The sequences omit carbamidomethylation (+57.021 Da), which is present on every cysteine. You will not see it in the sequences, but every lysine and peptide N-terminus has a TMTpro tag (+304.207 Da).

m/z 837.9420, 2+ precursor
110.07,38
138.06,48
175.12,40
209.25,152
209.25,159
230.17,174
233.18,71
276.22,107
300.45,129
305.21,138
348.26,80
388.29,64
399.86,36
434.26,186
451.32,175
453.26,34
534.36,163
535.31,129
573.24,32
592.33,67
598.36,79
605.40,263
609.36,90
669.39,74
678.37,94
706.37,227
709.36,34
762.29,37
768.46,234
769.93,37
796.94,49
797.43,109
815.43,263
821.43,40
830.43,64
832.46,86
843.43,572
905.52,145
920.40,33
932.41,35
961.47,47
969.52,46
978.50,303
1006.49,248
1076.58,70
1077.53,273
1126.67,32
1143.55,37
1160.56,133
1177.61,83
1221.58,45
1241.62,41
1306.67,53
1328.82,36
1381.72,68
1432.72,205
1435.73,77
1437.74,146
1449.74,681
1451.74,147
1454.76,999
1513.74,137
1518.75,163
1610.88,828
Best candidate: ETGNHYAM(ox)K, 0.99
Elemental formula: C60[13C]14H117N15[15N]4O22S
Calculated mass: 1673.8692 Da
Error: +0.1 ppm
Explained intensity: 43%
Organism: Homo sapiens
Measured neutral mass: 1673.869 Da
Residues whose order the peaks leave open: none
Ions assigned: {"y1": 451.32, "y2": 598.36, "y3": 669.39, "y4": 832.46, "y5": 969.52, "y8": 1241.62, "b1": 434.26, "b2": 535.31, "b3": 592.33, "b4": 706.37, "b5": 843.43, "b6": 1006.49, "b7": 1077.53, "y2-CH4SO": 534.36, "y3-CH4SO": 605.40, "y4-CH4SO": 768.46, "y4-NH3": 815.43, "y5-CH4SO": 905.52, "y7-CH4SO": 1076.58, "b8-CH4SO": 1160.56, "a4": 678.37, "a6": 978.50, "imm(H)": 110.07, "cleaved tag": 305.21}

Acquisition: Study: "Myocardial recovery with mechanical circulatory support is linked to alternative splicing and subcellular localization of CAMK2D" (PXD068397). The sample originates from Homo sapiens. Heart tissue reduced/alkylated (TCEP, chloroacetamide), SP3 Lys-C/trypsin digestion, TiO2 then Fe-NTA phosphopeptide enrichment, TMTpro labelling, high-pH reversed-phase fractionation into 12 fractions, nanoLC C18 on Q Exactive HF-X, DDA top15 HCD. The peptides come from proteins digested with trypsin. Recorded on Q Exactive HF-X. The peak lists were processed by MaxQuant, which moves fragments of known charge to their 1+ m/z.